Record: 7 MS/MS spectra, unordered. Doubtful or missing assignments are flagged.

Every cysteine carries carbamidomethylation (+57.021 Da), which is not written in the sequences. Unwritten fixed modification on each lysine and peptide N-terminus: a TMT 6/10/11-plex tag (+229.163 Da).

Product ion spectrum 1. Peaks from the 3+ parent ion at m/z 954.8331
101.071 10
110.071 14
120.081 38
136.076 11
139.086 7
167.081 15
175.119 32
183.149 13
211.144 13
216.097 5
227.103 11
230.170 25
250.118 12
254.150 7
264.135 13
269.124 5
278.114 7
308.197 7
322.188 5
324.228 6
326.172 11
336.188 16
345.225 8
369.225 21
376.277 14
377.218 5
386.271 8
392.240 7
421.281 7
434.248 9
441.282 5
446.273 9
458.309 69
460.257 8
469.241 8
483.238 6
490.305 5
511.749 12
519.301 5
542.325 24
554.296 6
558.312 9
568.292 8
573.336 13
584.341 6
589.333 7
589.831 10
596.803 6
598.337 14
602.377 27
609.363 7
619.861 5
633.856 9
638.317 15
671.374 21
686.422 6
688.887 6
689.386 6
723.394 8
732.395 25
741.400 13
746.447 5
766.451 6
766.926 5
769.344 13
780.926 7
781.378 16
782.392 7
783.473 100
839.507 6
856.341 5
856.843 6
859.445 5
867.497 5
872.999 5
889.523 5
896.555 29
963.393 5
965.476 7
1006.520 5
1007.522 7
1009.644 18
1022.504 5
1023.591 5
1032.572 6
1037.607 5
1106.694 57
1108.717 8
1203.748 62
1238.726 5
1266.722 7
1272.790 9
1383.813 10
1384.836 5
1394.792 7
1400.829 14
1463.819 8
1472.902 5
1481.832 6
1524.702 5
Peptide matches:
* RSS(ph)EPVGLGTAQS(ph)PPLLPLDLGIR: uncertain
* RS(ph)SEPVGLGTAQS(ph)PPLLPLDLGIR: uncertain
Same sequence; the site is what is uncertain.
From protein: FH2 domain-containing protein 1 (Fhdc1, D3ZL83)
Residues: 642-665
Species: Rattus norvegicus
Peaks accounted for, assuming the first:
| m/z | ion |
|---|---|
| 101.071 | Imm-Q |
| 175.119 | y1 |
| 183.149 | int. PL-CO |
| 211.144 | int. PL |
| 227.103 | int. EP |
| 230.170 | whole tag |
| 254.150 | int. PVG |
| 308.197 | int. PPL |
| 324.228 | int. PLL |
| 326.172 | int. EPV |
| 336.188 | b4-H3PO4^2 |
| 345.225 | y3 |
| 386.271 | b1 |
| 392.240 | y7^2 |
| 421.281 | int. PPLL |
| 434.248 | b6-H3PO4^2 |
| 441.282 | y4-NH3 |
| 458.309 | y4 |
| 483.238 | b6^2 |
| 511.749 | b7^2 |
| 519.301 | b8-H3PO4^2 |
| 542.325 | b3-H3PO4 |
| 568.292 | b8^2 |
| 573.336 | y5 |
| 596.803 | b9^2 |
| 598.337 | b10-H3PO4^2 |
| 602.377 | y11^2 |
| 609.363 | int. PLDLGI |
| 633.856 | b11-H3PO4^2 |
| 638.317 | b10-H2O^2 |
| 671.374 | b4-H3PO4 |
| 686.422 | y6 |
| 741.400 | y13-NH3^2 |
| 766.451 | y7-NH3 |
| 769.344 | b4 |
| 781.378 | b13-H3PO4^2 |
| 783.473 | y7 |
| 867.497 | b6-H3PO4 |
| 896.555 | y8 |
| 965.476 | b6 |
| 1009.644 | y9 |
| 1106.694 | y10 |
| 1203.748 | y11 |
| 1400.829 | y13-H3PO4 |

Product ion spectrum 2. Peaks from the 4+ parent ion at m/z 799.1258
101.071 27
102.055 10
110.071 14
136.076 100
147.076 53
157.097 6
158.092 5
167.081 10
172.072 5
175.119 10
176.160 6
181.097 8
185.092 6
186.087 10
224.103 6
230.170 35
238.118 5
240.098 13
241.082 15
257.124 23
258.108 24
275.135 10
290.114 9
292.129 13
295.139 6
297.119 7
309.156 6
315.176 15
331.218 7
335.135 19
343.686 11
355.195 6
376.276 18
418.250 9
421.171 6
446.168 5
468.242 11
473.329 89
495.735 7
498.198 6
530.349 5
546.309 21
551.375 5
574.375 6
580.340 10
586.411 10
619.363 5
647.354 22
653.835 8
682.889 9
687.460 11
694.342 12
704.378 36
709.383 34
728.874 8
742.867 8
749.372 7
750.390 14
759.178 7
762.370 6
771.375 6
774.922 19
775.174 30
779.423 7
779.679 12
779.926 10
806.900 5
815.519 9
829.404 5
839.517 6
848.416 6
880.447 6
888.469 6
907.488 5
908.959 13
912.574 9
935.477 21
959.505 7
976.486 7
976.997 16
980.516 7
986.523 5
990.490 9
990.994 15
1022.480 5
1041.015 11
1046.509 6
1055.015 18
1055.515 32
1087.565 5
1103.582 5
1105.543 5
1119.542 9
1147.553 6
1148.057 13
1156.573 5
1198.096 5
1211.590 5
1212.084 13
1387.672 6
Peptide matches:
* TSQTGPSAQQQRPYGYEQGQYGNYQQ: secure
Chemical formula: C134[13C]4H202N39[15N]O48
From protein: Calcium-responsive transcription coactivator (Ss18l1, Q91XJ0)
Residues: 376-401
Species: Rattus norvegicus
Peaks accounted for:
| m/z | ion |
|---|---|
| 101.071 | Imm-Q |
| 102.055 | Imm-E |
| 136.076 | Imm-Y |
| 147.076 | y1 |
| 230.170 | whole tag |
| 257.124 | y2-H2O |
| 258.108 | y2-NH3 |
| 275.135 | y2 |
| 331.218 | b1 |
| 335.135 | int. YGN |
| 418.250 | b2 |
| 421.171 | y3-NH3 |
| 498.198 | int. YGNY |
| 546.309 | b3 |
| 619.363 | a4 |
| 647.354 | b4 |
| 704.378 | b5 |
| 750.390 | b12^2 |
| 880.447 | b14^2 |
| 888.469 | b7 |
| 908.959 | b15^2 |
| 959.505 | b8 |
| 990.490 | b16^2 |
| 990.994 | b16^2 isotope |
| 1046.509 | b17-NH3^2 |
| 1055.015 | b17^2 |
| 1055.515 | b17^2 isotope |
| 1087.565 | b9 |
| 1147.553 | b19^2 |
| 1148.057 | b19^2 isotope |
| 1211.590 | b20^2 |
| 1212.084 | b20^2 isotope |

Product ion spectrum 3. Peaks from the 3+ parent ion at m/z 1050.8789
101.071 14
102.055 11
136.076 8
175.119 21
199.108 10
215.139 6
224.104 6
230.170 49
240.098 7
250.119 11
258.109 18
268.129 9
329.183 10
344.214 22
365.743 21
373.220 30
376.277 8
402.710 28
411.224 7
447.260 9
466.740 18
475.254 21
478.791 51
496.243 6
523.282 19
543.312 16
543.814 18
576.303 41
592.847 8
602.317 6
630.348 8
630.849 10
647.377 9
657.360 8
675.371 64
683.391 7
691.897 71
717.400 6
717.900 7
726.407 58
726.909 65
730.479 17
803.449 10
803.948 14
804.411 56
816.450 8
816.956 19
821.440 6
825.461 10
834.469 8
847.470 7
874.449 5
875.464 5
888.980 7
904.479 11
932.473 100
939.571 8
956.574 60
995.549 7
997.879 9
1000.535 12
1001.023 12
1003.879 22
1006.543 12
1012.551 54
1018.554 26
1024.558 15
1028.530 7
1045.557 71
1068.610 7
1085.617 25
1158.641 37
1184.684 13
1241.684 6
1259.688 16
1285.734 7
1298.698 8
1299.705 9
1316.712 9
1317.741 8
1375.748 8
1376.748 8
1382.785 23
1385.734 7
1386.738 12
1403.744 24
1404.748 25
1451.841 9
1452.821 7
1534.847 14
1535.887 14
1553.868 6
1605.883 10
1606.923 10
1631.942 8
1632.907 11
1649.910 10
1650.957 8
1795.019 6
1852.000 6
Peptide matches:
* NMTVEQLLTGSPTS(ph)PTVEPEKPTR: secure
Chemical formula: C127[13C]8H227N32[15N]2O47PS
From protein: (E3-independent) E2 ubiquitin-conjugating enzyme (Ube2o, A0A8I6A0W6)
Residues: 826-849
Species: Rattus norvegicus
Peaks accounted for:
| m/z | ion |
|---|---|
| 101.071 | Imm-Q |
| 102.055 | Imm-E |
| 175.119 | y1 |
| 199.108 | int. PT |
| 215.139 | int. LT |
| 230.170 | whole tag |
| 240.098 | int. EQ-H2O |
| 258.109 | int. EQ |
| 344.214 | b1 |
| 365.743 | y4^2 |
| 373.220 | y3 |
| 447.260 | a2 |
| 475.254 | b2 |
| 478.791 | y6^2 |
| 543.312 | y7^2 |
| 543.814 | y7^2 isotope |
| 576.303 | b3 |
| 592.847 | y8^2 |
| 647.377 | a4 |
| 657.360 | b4-H2O |
| 675.371 | b4 |
| 691.897 | y10^2 |
| 726.407 | y11-H3PO4^2 |
| 726.909 | y11-H3PO4^2 isotope |
| 730.479 | y4 |
| 804.411 | b5 |
| 825.461 | y13-H3PO4^2 |
| 874.449 | y13^2 |
| 904.479 | a6 |
| 932.473 | b6 |
| 956.574 | y6 |
| 1028.530 | b7-NH3 |
| 1045.557 | b7 |
| 1085.617 | y7 |
| 1158.641 | b8 |
| 1184.684 | y8 |
| 1241.684 | b9-H2O |
| 1259.688 | b9 |
| 1285.734 | y9 |
| 1298.698 | b10-H2O |
| 1299.705 | b10-H2O isotope |
| 1316.712 | b10 |
| 1375.748 | a11 |
| 1376.748 | a11 isotope |
| 1382.785 | y10 |
| 1385.734 | b11-H2O |
| 1386.738 | b11-H2O isotope |
| 1403.744 | b11 |
| 1404.748 | b11 isotope |
| 1649.910 | y13-H3PO4 |

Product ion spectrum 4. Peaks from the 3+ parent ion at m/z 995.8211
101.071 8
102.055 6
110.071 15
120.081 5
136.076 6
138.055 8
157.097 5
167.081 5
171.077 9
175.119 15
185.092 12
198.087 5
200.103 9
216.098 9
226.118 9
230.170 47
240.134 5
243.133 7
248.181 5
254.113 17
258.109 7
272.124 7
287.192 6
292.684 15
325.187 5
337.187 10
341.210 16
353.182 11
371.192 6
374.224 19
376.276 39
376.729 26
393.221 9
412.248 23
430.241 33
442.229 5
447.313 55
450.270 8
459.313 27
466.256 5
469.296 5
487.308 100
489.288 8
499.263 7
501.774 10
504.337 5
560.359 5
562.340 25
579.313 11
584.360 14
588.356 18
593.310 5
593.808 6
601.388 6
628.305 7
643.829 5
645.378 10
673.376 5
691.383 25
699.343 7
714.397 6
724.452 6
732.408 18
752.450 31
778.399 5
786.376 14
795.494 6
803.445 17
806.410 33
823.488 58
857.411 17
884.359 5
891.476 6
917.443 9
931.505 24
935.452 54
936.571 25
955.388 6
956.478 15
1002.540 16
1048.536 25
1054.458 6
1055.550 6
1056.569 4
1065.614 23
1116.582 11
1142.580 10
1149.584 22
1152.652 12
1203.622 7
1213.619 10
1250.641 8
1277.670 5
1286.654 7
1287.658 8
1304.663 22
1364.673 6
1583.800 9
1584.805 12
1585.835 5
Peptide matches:
* GTTVGSAQANSTPSSVASVVASAES(ph)PASR: secure
Chemical formula: C116[13C]4H203N35[15N]O50P
From protein: GATA zinc finger domain containing 2A (Gatad2a, A0ABK0LDI1)
Residues: 314-342
Species: Rattus norvegicus
Peaks accounted for:
| m/z | ion |
|---|---|
| 101.071 | Imm-Q |
| 102.055 | Imm-E |
| 175.119 | y1 |
| 198.087 | int. GSA-H2O |
| 216.098 | int. GSA |
| 230.170 | whole tag |
| 254.113 | int. PSS-H2O |
| 272.124 | int. PSS |
| 287.192 | b1 |
| 371.192 | int. PSSV |
| 430.241 | y4 |
| 442.229 | int. PSSVA |
| 489.288 | b3 |
| 499.263 | y5-H3PO4 |
| 560.359 | a4 |
| 588.356 | b4 |
| 628.305 | y6-H3PO4 |
| 645.378 | b5 |
| 699.343 | y7-H3PO4 |
| 714.397 | b6-H2O |
| 732.408 | b6 |
| 786.376 | y8-H3PO4 |
| 803.445 | b7 |
| 857.411 | y9-H3PO4 |
| 884.359 | y8 |
| 931.505 | b8 |
| 955.388 | y9 |
| 956.478 | y10-H3PO4 |
| 1002.540 | b9 |
| 1054.458 | y10 |
| 1055.550 | y11-H3PO4 |
| 1116.582 | b10 |
| 1142.580 | y12-H3PO4 |
| 1203.622 | b11 |
| 1213.619 | y13-H3PO4 |
| 1286.654 | b12-H2O |
| 1287.658 | b12-H2O isotope |
| 1304.663 | b12 |
| 1583.800 | y17-H3PO4 |
| 1584.805 | y17-H3PO4 isotope |

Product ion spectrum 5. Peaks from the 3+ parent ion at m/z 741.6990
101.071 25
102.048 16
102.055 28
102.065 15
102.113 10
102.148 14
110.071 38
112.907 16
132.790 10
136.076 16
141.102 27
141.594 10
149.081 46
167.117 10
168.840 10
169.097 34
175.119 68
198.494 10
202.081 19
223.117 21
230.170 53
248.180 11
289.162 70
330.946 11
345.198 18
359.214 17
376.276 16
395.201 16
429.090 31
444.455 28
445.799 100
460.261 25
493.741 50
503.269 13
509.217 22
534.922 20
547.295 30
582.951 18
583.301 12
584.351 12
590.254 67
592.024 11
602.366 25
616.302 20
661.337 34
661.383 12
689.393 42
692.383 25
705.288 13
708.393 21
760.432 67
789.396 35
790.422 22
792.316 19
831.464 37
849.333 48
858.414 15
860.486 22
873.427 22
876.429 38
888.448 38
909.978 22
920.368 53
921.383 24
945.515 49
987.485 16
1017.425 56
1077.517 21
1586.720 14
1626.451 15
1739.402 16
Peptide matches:
* ETSNQSSNSNNAASNTLVR: secure
Chemical formula: C84[13C]4H148N29[15N]O37
From protein: Nibrin (Nbn, Q9JIL9)
Residues: 406-424
Species: Rattus norvegicus
Peaks accounted for:
| m/z | ion |
|---|---|
| 101.071 | Imm-Q |
| 102.055 | Imm-E |
| 175.119 | y1 |
| 230.170 | whole tag |
| 345.198 | y6^2 |
| 359.214 | b1 |
| 460.261 | b2 |
| 547.295 | b3 |
| 584.351 | y5-H2O |
| 602.366 | y5 |
| 661.337 | b4 |
| 689.393 | y6 |
| 760.432 | y7 |
| 789.396 | b5 |
| 831.464 | y8 |
| 858.414 | b6-H2O |
| 873.427 | y17-H2O^2 |
| 876.429 | b6 |
| 945.515 | y9 |
| 1077.517 | b8 |

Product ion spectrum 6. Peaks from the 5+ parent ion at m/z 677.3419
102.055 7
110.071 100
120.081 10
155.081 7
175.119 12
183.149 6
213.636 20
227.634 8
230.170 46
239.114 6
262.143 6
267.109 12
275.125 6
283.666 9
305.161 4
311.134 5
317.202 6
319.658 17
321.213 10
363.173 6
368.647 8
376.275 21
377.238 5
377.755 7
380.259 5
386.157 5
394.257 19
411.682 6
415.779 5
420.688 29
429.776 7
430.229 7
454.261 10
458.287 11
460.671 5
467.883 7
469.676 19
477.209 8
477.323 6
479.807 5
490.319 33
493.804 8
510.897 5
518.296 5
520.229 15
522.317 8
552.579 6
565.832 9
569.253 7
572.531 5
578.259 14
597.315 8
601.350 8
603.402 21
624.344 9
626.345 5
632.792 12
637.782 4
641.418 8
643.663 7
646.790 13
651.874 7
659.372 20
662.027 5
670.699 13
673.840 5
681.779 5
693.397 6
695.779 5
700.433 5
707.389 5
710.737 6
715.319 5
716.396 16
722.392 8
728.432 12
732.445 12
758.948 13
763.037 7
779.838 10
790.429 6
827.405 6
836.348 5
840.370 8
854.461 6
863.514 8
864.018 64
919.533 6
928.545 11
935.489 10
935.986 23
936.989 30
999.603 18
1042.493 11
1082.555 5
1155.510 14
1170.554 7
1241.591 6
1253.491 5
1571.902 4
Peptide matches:
* SHS(ph)DSDLSDHHEPICKPGLELNK: secure
Chemical formula: C133[13C]12H232N36[15N]3O49PS
From protein: protein-serine/threonine phosphatase (Ssh2, A0ABK0L091)
Residues: 486-508
Species: Rattus norvegicus
Peaks accounted for:
| m/z | ion |
|---|---|
| 102.055 | Imm-E |
| 110.071 | Imm-H |
| 155.081 | int. PG |
| 227.634 | b2^2 |
| 230.170 | whole tag |
| 239.114 | int. HE-CO |
| 262.143 | b3-H3PO4^2 |
| 267.109 | int. HE |
| 275.125 | int. HH |
| 311.134 | b3^2 |
| 317.202 | b1 |
| 319.658 | b4-H3PO4^2 |
| 363.173 | b5-H3PO4^2 |
| 368.647 | b4^2 |
| 376.275 | y1 |
| 420.688 | b6-H3PO4^2 |
| 454.261 | b2 |
| 460.671 | b6-H2O^2 |
| 469.676 | b6^2 |
| 490.319 | y2 |
| 518.296 | int. CK |
| 578.259 | b9-H3PO4^2 |
| 603.402 | y3 |
| 646.790 | b10-H3PO4^2 |
| 695.779 | b10^2 |
| 710.737 | y14^3 |
| 715.319 | b11-H3PO4^2 |
| 728.432 | int. PICK |
| 732.445 | y4 |
| 758.948 | y9^2 |
| 779.838 | b12-H3PO4^2 |
| 840.370 | b6-H3PO4 |
| 864.018 | y11^2 |
| 919.533 | y12-H2O^2 |
| 928.545 | y12^2 |
| 999.603 | y7 |
| 1155.510 | b9-H3PO4 |
| 1253.491 | b9 |

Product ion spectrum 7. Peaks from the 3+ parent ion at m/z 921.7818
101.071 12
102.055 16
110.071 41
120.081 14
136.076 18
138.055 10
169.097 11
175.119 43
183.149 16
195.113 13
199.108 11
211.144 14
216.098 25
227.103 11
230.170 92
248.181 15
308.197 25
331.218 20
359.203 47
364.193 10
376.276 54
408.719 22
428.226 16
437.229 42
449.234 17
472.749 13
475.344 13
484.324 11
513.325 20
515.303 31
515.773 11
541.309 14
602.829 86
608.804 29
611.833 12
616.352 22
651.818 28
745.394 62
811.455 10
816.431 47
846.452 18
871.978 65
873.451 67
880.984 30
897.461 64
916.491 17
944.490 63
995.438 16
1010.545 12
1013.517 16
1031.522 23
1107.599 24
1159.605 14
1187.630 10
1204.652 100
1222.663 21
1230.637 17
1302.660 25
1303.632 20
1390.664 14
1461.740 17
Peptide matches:
* EGVTEAGASQGSSAPPLPCVLS(ph)PSR: secure
Chemical formula: C110[13C]4H189N31[15N]O43PS
From protein: Arfaptin-1 (Arfip1, Q9JHU5)
Residues: 58-82
Species: Rattus norvegicus
Peaks accounted for:
| m/z | ion |
|---|---|
| 101.071 | Imm-Q |
| 102.055 | Imm-E |
| 169.097 | int. AP |
| 175.119 | y1 |
| 183.149 | int. PL-CO |
| 195.113 | int. PP |
| 211.144 | int. PL |
| 216.098 | int. SQ |
| 230.170 | whole tag |
| 308.197 | int. PPL |
| 331.218 | a1 |
| 359.203 | y3 |
| 428.226 | y4-H3PO4 |
| 449.234 | y8-H3PO4^2 |
| 515.303 | b3 |
| 541.309 | y5-H3PO4 |
| 602.829 | y11-H3PO4^2 |
| 616.352 | b4 |
| 651.818 | y11^2 |
| 745.394 | b5 |
| 816.431 | b6 |
| 873.451 | b7 |
| 897.461 | y8-H3PO4 |
| 916.491 | a8 |
| 944.490 | b8 |
| 995.438 | y8 |
| 1010.545 | y9-H3PO4 |
| 1013.517 | b9-H2O |
| 1031.522 | b9 |
| 1107.599 | y10-H3PO4 |
| 1204.652 | y11-H3PO4 |
| 1303.632 | b12 |
| 1390.664 | b13 |

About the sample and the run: In terms of species, the sample is from Rattus norvegicus. The study asks how glucose stimulation changes protein phosphorylation and kinase activity over time in insulin-secreting rat beta-cells. INS-1E cells were exposed to high glucose (16.7 mM) or kept at low glucose (2.5 mM) for 5, 30 and 60 min. Samples were TMT10plex-multiplexed, so each run holds several conditions, and both phospho-enriched and non-enriched fractions were analysed. The enzyme used for digestion was trypsin. Acquisition instrument: LTQ Orbitrap Elite.